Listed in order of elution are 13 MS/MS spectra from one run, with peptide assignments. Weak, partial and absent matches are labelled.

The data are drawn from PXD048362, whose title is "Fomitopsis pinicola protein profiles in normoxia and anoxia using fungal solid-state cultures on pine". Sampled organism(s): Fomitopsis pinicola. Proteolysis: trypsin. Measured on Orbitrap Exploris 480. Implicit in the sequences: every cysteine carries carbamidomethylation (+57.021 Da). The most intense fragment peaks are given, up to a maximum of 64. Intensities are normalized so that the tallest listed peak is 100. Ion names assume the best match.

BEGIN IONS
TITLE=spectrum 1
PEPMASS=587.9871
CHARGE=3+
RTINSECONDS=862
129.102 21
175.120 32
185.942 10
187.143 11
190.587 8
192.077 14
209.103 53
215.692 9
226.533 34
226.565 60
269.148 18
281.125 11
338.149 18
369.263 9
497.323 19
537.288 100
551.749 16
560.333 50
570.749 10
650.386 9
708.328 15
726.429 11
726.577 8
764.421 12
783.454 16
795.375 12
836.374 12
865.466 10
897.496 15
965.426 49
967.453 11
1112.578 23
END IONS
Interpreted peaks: 175.120 = y1, 537.288 = y4, 269.148 = y4 2+, 764.421 = y6, 865.466 = y7, 369.263 = b3, 497.323 = b4, 726.429 = b6, 783.454 = b7, 897.496 = b8, 1112.578 = b10
Top hit: RIVQTQGNTNIPQHR
How sure: 0.99
Modifications: none | Chemical formula: C73H124N28O23 | Source protein: Enoyl reductase (ER) domain-containing protein (FOMPIDRAFT_1023738, S8FFX6) | Position in protein: 274-288

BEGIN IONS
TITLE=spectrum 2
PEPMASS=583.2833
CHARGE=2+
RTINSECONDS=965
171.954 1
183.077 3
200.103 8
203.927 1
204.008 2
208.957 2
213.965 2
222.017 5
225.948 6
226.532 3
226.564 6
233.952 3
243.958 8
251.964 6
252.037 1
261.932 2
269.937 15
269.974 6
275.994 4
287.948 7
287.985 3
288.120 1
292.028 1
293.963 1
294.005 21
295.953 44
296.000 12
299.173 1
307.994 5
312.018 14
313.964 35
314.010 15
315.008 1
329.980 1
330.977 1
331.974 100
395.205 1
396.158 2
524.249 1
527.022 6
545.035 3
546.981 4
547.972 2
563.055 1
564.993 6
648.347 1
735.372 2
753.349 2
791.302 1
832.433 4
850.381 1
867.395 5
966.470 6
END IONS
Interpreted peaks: 395.205 = y3, 524.249 = y4, 753.349 = y6, 867.395 = y7, 966.470 = y8, 200.103 = b2, 299.173 = b3, 850.381 = y7-NH3, 183.077 = b2-NH3
Top hit: AQVNTQEYGR
How sure: 0.90
Modifications: none | Chemical formula: C48H76N16O18

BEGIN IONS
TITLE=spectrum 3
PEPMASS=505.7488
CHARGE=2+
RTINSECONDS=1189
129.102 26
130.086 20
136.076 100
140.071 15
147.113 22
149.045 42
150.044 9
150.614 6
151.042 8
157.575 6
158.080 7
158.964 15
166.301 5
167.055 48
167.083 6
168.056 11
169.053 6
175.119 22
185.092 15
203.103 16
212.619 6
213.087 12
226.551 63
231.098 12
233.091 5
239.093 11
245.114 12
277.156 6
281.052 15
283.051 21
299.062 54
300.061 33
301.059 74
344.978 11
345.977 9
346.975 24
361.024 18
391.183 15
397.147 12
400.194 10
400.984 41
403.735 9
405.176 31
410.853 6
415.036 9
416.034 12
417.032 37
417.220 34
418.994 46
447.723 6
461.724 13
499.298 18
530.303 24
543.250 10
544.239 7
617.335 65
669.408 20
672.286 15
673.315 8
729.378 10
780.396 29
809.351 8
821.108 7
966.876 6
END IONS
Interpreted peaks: 175.119 = y1, 417.220 = y3, 530.303 = y4, 617.335 = y5, 780.396 = y6, 231.098 = b2, 400.194 = y3-NH3, 213.087 = b2-H2O, 203.103 = a2, 136.076 = Y immonium
Top hit: ETYSINQR
How sure: 0.99
Modifications: none | Chemical formula: C42H67N13O16

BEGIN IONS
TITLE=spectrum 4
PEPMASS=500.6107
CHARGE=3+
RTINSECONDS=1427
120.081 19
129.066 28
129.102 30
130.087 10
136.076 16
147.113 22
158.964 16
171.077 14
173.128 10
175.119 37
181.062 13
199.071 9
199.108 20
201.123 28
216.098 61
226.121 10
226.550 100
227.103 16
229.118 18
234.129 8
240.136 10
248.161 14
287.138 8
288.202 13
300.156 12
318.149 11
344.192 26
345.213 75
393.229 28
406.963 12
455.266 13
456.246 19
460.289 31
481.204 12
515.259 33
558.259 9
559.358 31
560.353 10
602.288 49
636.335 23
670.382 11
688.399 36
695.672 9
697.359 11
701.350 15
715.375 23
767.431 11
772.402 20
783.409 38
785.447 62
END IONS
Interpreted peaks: 175.119 = y1, 460.289 = y4, 559.358 = y5, 688.399 = y6, 785.447 = y7, 393.229 = y7 2+, 515.259 = b4, 715.375 = b6, 697.359 = b6-H2O
Top hit: RKDDISPEVSVVR
How sure: 0.98
Modifications: none | Chemical formula: C63H110N20O22

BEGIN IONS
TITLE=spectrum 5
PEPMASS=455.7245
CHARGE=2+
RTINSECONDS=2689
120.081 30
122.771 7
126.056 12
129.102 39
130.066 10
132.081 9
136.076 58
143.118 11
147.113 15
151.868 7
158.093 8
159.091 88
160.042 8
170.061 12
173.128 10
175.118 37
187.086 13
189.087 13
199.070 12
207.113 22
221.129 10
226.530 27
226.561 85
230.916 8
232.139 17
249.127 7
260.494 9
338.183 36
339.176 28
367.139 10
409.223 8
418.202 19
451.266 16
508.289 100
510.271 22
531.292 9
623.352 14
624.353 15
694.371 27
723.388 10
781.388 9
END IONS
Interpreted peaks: 175.118 = y1, 338.183 = y2, 451.266 = y3, 508.289 = y4, 694.371 = y5, 781.388 = y6, 158.093 = y1-NH3, 339.176 = y5-NH3 2+, 199.070 = b2-H2O, 189.087 = a2, 136.076 = Y immonium, 159.091 = W immonium
Top hit: ESWGIYR
How sure: 0.99
Modifications: none | Chemical formula: C42H59N11O12

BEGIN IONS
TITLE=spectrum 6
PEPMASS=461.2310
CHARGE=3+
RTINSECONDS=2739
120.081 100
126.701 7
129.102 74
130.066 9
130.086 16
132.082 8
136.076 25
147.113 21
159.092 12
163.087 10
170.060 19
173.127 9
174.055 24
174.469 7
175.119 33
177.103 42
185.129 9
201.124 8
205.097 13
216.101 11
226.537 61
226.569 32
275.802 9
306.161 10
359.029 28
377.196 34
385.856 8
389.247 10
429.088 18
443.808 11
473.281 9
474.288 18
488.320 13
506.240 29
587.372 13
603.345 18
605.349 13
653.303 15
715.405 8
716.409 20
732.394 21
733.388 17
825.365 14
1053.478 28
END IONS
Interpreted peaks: 175.119 = y1, 306.161 = y2, 377.196 = y3, 506.240 = y4, 653.303 = y5, 825.365 = y7, 1053.478 = y9, 201.124 = b2, 173.127 = a2, 120.081 = F immonium
Top hit: ISKDLGDFEAMR
How sure: 0.99
Modifications: none | Chemical formula: C59H96N16O20S | Source protein: Uncharacterized protein (FOMPIDRAFT_1022658, S8ECR4) | Position in protein: 312-323

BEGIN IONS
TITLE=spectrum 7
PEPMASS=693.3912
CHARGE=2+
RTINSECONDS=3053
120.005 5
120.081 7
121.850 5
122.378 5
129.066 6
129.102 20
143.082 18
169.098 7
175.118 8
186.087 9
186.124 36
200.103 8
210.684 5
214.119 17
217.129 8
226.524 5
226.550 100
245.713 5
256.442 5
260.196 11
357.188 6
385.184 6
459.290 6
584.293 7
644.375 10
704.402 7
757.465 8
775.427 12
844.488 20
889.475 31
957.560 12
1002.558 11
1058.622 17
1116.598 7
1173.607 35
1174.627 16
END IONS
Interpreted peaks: 260.196 = y2, 459.290 = y4, 644.375 = y6, 757.465 = y7, 844.488 = y8, 957.560 = y9, 1058.622 = y10, 143.082 = b2, 200.103 = b3
Top hit: AAGQTLSLANAQKL
How sure: 0.99
Modifications: none | Chemical formula: C59H104N18O20
Probable second peptide in the scan: NVGNINAETVLSR [z=2] - 175.118 = y1, 214.119 = b2, 385.184 = b4, 775.427 = y7, 889.475 = y8, 1002.558 = y9, 1116.598 = y10

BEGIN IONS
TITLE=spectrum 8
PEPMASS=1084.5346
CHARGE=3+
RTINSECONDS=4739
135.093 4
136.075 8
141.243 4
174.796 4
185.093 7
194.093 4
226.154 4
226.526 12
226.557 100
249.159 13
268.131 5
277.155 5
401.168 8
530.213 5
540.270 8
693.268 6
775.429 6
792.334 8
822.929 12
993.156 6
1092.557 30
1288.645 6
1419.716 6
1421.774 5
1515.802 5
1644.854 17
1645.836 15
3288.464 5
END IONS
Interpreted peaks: 775.429 = y7, 1419.716 = y13, 1644.854 = y15, 822.929 = y15 2+, 1092.557 = y20 2+, 277.155 = b2, 249.159 = a2, 401.168 = int. PSTD, 530.213 = int. PSTDE, 540.270 = int. PVDEV, 136.075 = Y immonium
Top hit: YLPSTDEYVPVDEVPKGEETLDISGTELR
How sure: 0.60

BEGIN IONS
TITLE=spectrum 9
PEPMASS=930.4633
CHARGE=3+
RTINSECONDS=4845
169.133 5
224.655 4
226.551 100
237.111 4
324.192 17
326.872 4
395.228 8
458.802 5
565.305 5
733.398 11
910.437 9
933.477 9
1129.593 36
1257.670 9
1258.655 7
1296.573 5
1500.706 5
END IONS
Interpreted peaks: 733.398 = y6, 933.477 = y8, 1129.593 = y10, 565.305 = y10 2+, 1257.670 = y12, 324.192 = b3, 395.228 = b4, 910.437 = b9
Top hit: (pyro)-QVIASQDNAVYTTSAGAPVAEPYAVQR
How sure: 0.90
Modifications: cyclisation to pyroglutamate on the N-terminus | Chemical formula: C122H189N33O42 | Source protein: Catalase (FOMPIDRAFT_1147363, S8E811) | Position in protein: 5-31

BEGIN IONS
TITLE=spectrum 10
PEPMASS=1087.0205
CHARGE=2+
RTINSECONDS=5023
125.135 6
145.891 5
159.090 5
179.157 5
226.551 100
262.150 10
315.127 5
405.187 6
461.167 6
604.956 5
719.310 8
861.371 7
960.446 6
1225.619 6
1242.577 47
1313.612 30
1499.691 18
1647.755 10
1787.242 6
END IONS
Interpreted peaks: 262.150 = y2, 861.371 = y7, 960.446 = y8, 1242.577 = y11, 1313.612 = y12, 1499.691 = y13, 315.127 = int. GGEA, 159.090 = W immonium
Top hit: LVGGEAFWAPNAVTYGYDSR
How sure: 0.90
Modifications: none | Chemical formula: C100H141N25O30

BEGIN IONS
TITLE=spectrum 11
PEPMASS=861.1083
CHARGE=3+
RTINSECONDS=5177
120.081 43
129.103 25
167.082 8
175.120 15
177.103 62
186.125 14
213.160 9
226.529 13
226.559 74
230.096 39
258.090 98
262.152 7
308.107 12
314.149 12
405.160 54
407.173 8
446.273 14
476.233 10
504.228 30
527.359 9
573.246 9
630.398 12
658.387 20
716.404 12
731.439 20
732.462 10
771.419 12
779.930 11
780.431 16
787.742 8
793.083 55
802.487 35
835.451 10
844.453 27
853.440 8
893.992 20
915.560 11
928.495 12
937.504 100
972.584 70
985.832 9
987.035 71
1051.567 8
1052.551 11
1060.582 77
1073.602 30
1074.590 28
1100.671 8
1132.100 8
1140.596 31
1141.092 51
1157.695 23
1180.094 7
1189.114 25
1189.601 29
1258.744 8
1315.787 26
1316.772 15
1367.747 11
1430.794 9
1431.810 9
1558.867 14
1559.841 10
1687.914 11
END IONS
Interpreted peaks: 175.120 = y1, 262.152 = y2, 446.273 = y4, 630.398 = y6, 731.439 = y7, 802.487 = y8, 915.560 = y9, 972.584 = y10, 1100.671 = y11, 1157.695 = y12, 1258.744 = y13, 1315.787 = y14, 658.387 = y14 2+, 1430.794 = y15, 1558.867 = y16, 779.930 = y16 2+, 1687.914 = y17, 844.453 = y17 2+, 893.992 = y18 2+, 937.504 = y19 2+, 987.035 = y20 2+, 1060.582 = y21 2+, 1140.596 = y22 2+, 1189.114 = y23 2+, 793.083 = y23 3+, 771.419 = y16-NH3 2+, 835.451 = y17-H2O 2+, 928.495 = y19-H2O 2+, 1051.567 = y21-H2O 2+, 1180.094 = y23-H2O 2+, 177.103 = a2, 186.125 = int. GK, 230.096 = int. PC-CO, 258.090 = int. PC, 308.107 = int. CF, 405.160 = int. FPC, 407.173 = int. CFV, 504.228 = int. PCFV, 120.081 = F immonium, 780.431 = y16 2+ iso1, 1141.092 = y22 2+ iso1, 1431.810 = y15 iso1
Top hit: GFPCFVSVEQDGTGKGLATALALSR
How sure: 0.99
Modifications: only the fixed ones | Chemical formula: C113H181N31O36S | Source protein: Acetohydroxy-acid reductoisomerase (FOMPIDRAFT_1028183, S8G0C6) | Position in protein: 151-175

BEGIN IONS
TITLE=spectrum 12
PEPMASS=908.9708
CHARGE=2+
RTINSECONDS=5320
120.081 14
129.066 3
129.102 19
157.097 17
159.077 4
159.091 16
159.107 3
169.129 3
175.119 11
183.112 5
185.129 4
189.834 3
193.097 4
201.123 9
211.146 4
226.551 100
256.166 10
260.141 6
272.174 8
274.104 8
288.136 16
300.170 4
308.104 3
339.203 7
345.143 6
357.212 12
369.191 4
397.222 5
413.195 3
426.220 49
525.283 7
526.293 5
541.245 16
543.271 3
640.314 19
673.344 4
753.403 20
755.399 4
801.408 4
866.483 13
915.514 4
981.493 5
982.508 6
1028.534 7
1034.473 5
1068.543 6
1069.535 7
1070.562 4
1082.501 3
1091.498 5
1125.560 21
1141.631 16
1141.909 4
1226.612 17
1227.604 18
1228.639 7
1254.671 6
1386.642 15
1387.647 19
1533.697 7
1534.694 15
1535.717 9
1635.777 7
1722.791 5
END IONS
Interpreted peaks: 175.119 = y1, 272.174 = y2, 673.344 = y5, 801.408 = y6, 1028.534 = y8, 1141.631 = y9, 193.097 = a2, 159.091 = W immonium
Top hit: GYDNLILNIQWSQPR
How sure: 0.90
Modifications: none | Chemical formula: C82H125N23O24

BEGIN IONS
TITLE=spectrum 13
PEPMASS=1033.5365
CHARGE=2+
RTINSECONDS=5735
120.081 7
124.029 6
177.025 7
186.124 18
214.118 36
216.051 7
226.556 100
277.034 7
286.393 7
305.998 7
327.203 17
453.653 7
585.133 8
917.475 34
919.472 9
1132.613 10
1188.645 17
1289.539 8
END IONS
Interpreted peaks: 917.475 = y8, 1188.645 = y11, 214.118 = b2, 327.203 = b3, 186.124 = a2, 120.081 = F immonium
Top hit: NVIFFEQGTLPCLTLEGK
How sure: 0.60